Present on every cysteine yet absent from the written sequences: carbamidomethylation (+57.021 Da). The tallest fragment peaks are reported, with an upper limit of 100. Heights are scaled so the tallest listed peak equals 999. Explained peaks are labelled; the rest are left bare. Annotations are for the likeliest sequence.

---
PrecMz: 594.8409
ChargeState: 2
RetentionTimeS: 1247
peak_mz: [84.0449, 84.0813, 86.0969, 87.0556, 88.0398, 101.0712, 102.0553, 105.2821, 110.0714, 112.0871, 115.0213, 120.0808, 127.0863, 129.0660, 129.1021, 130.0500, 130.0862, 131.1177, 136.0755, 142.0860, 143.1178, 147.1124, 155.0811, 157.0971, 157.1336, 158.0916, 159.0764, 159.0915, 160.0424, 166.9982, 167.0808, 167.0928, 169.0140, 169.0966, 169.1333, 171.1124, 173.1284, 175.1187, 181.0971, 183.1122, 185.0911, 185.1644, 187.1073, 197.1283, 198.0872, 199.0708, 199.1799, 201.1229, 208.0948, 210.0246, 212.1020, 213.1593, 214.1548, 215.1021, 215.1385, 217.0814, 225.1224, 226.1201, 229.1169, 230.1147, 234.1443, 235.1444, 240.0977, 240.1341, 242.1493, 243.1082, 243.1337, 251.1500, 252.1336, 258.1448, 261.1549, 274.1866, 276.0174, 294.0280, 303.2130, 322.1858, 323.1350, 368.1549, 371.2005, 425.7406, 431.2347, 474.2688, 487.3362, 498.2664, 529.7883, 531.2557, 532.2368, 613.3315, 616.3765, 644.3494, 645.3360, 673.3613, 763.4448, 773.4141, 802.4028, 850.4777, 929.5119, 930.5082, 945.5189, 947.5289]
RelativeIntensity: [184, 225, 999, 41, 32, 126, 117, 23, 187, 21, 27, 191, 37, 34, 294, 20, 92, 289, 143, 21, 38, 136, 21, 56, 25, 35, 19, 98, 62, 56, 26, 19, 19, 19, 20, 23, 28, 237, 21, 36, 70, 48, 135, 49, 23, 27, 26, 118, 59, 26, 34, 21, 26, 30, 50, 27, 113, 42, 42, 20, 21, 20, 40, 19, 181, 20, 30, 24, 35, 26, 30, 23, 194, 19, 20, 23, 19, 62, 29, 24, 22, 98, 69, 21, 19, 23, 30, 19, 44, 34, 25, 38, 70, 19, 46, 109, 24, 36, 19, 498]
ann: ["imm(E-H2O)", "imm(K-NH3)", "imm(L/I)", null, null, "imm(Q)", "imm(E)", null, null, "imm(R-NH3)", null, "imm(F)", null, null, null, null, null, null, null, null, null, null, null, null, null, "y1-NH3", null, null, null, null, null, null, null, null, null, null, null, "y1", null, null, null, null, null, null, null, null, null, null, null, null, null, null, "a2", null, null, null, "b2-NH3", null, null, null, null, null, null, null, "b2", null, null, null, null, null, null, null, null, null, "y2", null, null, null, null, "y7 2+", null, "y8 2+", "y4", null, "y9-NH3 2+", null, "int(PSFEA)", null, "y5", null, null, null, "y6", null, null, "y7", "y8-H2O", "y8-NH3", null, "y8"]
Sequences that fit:
1. LQPSFEALKR - 99%
Formula: C54H89N15O15
Matched intensity: 49%
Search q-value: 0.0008
Measured neutral mass: 1187.667 Da
Order not shown by the fragments: L1-Q2, A7-L8

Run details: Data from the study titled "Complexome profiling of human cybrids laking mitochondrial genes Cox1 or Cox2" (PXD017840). Sample source (organism): Homo sapiens. Complexome profiling asks how mitochondrial respiratory chain complexes and supercomplexes depend on each other structurally. Sample conditions: run type: fraction series; strain: 143B osteosarcoma-derived cybrid; genotype: lacking mitochondrial MT-CO2 (Cox2); extract: blue-native gel slice, in-gel tryptic digest; fraction: 36. Proteolytic enzyme: trypsin. For these measurements the instrument was Q Exactive and fragmentation was done by HCD.